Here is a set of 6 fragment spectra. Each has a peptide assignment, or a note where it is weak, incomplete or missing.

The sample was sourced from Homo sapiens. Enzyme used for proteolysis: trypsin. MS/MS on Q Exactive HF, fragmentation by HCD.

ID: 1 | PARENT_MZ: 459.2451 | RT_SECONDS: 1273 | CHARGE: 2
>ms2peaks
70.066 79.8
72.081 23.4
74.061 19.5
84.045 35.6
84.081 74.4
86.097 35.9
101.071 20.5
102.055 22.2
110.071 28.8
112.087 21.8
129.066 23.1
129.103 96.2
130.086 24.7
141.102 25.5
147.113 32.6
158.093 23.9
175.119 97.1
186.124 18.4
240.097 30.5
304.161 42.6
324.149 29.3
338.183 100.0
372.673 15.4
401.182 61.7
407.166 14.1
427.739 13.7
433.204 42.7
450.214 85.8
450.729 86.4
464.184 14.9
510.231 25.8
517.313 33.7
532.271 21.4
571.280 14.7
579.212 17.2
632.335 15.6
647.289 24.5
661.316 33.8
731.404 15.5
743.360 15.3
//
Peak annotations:
175.119 → y(1) +R
517.313 → y(5)
632.335 → y(6) +D
401.182 → b(3) +RED
571.280 → b(5) +VA
743.360 → b(7) +TA
158.093 → y(1)-NH3
372.673 → y(7)-NH3++
450.729 → precursor-NH3++
72.081 → immonium V
74.061 → immonium T
84.045 → immonium E-H2O
102.055 → immonium E
112.087 → immonium R-NH3
Rank 1: REDVATAR [0.98]
Mass error: +3.3 ppm

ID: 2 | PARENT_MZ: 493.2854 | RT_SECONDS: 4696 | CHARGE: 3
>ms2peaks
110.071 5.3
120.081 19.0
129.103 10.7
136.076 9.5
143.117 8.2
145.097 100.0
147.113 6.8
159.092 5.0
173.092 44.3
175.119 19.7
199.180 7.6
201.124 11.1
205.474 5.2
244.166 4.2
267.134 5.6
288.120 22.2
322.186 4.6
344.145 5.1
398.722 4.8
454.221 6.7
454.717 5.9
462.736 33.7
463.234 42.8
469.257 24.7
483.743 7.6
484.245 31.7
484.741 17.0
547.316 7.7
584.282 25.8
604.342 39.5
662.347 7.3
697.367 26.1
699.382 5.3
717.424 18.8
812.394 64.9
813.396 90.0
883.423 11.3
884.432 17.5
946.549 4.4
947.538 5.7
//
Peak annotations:
175.119 → y(1) +R
547.316 → y(5)
604.342 → y(6) +G
717.424 → y(7) +L
201.124 → b(2) +IS
662.347 → b(6)
136.076 → immonium Y
Rank 1: ISQAYVVLGSATLR [0.90]
Mass error: +2.9 ppm

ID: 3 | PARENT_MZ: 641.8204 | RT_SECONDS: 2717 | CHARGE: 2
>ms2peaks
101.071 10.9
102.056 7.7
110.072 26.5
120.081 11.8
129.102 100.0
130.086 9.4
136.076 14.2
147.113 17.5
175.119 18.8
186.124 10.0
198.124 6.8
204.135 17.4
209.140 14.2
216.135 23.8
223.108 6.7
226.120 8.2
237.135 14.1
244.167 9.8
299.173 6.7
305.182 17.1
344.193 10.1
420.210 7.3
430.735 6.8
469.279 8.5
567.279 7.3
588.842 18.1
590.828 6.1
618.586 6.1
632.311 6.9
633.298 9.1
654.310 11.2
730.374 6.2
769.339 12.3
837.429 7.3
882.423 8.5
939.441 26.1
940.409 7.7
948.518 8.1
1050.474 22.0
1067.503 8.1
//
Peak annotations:
147.113 → y(1) +K
204.135 → y(2) +G
305.182 → y(3) +T
420.210 → y(4) +D
567.279 → y(5) +F
654.310 → y(6) +S
769.339 → y(7) +D
882.423 → y(8) +L
939.441 → y(9) +G
1067.503 → y(10) +Q
216.135 → b(2) +SK
344.193 → b(3) +Q
129.102 → y(1)-H2O
130.086 → y(1)-NH3
186.124 → y(2)-H2O
1050.474 → y(10)-NH3
198.124 → b(2)-H2O
299.173 → int QGL
101.071 → immonium Q
120.081 → immonium F
Rank 1: SKQGLDSFDTGK [0.99]
Mass error: +4.8 ppm

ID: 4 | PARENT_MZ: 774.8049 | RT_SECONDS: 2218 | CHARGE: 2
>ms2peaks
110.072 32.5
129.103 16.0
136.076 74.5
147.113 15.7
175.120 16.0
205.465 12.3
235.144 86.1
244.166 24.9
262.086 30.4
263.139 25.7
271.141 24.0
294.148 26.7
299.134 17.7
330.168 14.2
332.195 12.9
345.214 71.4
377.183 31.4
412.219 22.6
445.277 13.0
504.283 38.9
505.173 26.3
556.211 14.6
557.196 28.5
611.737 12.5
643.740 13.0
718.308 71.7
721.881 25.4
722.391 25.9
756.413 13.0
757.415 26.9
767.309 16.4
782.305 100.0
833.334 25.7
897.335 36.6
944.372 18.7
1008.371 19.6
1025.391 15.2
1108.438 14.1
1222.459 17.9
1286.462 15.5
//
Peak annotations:
175.120 → y(1) +R
377.183 → y(3) +DS
1108.438 → b(9)-CH4SO
Rank 1: ETC(cam)FDM(ox)LQMDSR [0.45]; else ETC(cam)FDMLQM(ox)DSR [0.15]
The fragments leave the site open.

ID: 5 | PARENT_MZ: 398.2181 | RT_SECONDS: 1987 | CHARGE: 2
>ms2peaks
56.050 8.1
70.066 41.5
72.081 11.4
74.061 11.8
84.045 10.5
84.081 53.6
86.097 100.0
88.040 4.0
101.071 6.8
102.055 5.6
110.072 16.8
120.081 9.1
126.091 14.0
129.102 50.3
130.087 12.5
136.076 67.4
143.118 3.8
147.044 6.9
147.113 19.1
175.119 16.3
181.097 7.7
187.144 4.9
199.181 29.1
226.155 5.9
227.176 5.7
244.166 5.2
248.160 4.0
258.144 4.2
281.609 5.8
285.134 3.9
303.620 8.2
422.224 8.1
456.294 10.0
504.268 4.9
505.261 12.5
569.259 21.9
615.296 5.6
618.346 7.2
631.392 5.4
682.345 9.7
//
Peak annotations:
147.113 → y(1) +K
248.160 → y(2) +T
422.224 → y(4) +SS
569.259 → y(5) +M(ox)
285.134 → y(5)++
682.345 → y(6) +L
227.176 → b(2) +LL
129.102 → y(1)-H2O
130.087 → y(1)-NH3
505.261 → y(5)-CH4SO
618.346 → y(6)-CH4SO
199.181 → a(2)
74.061 → immonium T
84.081 → immonium K-NH3
86.097 → immonium L/I
Rank 1: LLM(ox)SSTK [0.99]
Mass error: +1.1 ppm

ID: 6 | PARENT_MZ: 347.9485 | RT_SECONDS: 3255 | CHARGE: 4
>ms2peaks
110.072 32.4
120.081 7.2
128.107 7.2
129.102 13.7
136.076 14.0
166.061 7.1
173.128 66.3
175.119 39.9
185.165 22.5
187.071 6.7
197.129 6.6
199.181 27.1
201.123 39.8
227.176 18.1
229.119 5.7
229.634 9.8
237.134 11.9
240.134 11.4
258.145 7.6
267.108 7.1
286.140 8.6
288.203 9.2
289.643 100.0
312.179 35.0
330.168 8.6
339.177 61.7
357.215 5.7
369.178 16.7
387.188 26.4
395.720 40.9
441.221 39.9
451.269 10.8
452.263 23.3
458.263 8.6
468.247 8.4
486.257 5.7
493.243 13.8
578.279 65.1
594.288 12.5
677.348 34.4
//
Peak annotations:
175.119 → y(1) +R
312.179 → y(2) +H
441.221 → y(3) +E
578.279 → y(4) +H
289.643 → y(4)++
677.348 → y(5) +V
339.177 → y(5)++
395.720 → y(6)++ +I
452.263 → y(7)++ +L
201.123 → b(2) +TV
330.168 → b(3) +E
387.188 → b(4) +G
486.257 → b(5) +V
369.178 → b(4)-H2O
468.247 → b(5)-H2O
173.128 → a(2)
458.263 → a(5)
187.071 → int EG
199.181 → int LI-CO
227.176 → int LI
229.119 → int VE
237.134 → int VH
267.108 → int HE
286.140 → int VEG
110.072 → immonium H
Rank 1: TVEGVLIVHEHR [0.99]
Mass error: +5.5 ppm